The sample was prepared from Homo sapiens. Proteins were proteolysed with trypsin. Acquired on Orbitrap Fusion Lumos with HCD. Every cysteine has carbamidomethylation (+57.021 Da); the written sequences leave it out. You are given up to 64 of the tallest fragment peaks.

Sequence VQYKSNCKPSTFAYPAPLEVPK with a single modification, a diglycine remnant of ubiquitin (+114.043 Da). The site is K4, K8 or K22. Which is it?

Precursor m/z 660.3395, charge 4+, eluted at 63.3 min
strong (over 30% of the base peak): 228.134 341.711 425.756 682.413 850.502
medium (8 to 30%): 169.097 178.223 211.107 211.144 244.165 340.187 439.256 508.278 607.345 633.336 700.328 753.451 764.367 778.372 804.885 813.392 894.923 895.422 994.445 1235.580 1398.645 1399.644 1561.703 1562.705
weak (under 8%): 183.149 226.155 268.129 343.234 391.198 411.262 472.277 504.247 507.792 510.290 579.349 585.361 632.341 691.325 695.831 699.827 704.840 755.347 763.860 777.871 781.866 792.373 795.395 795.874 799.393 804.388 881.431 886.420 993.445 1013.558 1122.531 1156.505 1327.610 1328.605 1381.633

The site is K4: VQYK[GG]SNCKPSTFAYPAPLEVPK. Fits K4, not K8: b4 at 633.336 and b7 at 994.445. A fit to y8++ at 425.756, y6 at 682.413 and y8 at 850.502 is obtained with K4 and not with K22.

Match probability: 95%
Annotation: 850.50 = y8 | 682.41 = y6 | 228.13 = b2 | 425.76 = y8++ | 341.71 = y6++ | 607.35 = int PAPLEV | 439.26 = int PLEV | 813.39 = b13++ | 340.19 = int PLE | 244.17 = y2 | 753.45 = y7 | 169.10 = int PA | 508.28 = int PAPLE | 895.42 = b14++ isotope | 211.11 = b2-NH3 | 778.37 = b12++ isotope | 894.92 = b14++ | 994.45 = b7 | 804.89 = b13-NH3++ | 633.34 = b4 | 211.14 = int PL | 391.20 = b3 | 343.23 = y3 | 777.87 = b12++ | 504.25 = int PSTFA | 804.39 = b13-H2O++ | 183.15 = int PL-CO | 472.28 = y4 | 585.36 = y5 | 1122.53 = b8 | 695.83 = b11-NH3++ | 1013.56 = y9 | 226.16 = y2-H2O